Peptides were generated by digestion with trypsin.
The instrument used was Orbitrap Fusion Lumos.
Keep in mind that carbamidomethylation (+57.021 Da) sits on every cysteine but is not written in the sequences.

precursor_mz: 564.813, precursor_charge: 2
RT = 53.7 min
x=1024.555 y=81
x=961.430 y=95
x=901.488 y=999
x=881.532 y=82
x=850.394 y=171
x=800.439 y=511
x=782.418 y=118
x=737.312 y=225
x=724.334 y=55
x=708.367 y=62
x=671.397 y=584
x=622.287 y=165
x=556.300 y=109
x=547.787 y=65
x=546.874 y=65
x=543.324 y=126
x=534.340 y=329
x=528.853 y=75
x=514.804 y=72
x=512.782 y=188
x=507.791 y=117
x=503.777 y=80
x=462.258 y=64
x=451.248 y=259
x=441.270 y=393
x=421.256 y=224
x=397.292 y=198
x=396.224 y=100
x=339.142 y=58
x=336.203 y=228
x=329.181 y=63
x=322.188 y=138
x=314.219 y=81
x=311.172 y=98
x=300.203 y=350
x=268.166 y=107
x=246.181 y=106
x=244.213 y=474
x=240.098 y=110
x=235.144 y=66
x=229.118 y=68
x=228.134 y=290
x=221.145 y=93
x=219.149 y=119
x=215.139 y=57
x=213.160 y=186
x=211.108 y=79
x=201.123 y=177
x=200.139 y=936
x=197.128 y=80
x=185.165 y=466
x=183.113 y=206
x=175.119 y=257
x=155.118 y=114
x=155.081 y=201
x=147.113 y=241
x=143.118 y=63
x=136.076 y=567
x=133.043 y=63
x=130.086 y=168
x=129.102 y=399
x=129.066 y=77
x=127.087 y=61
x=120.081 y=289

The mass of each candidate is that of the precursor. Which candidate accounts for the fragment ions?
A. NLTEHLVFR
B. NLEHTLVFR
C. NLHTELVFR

Answer: A
Matched b and y ions by option: 13 for A, 9 for B and 9 for C.

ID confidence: almost certain, 99%
Fragment annotation: immonium F 120.081, y1 175.119, int. LV-CO 185.165, int. LT-H2O 197.128, a2 200.139, b2-NH3 211.108, int. LV 213.160, int. LT 215.139, b2 228.134, b3-H2O 311.172, y2 322.188, b3 329.181, y5²⁺ 336.203, y3 421.256, y7²⁺ 451.248, y8²⁺ 507.791, y4 534.340, prec-NH3²⁺ 556.300, y5 671.397, b6 708.367, y6 800.439, y7 901.488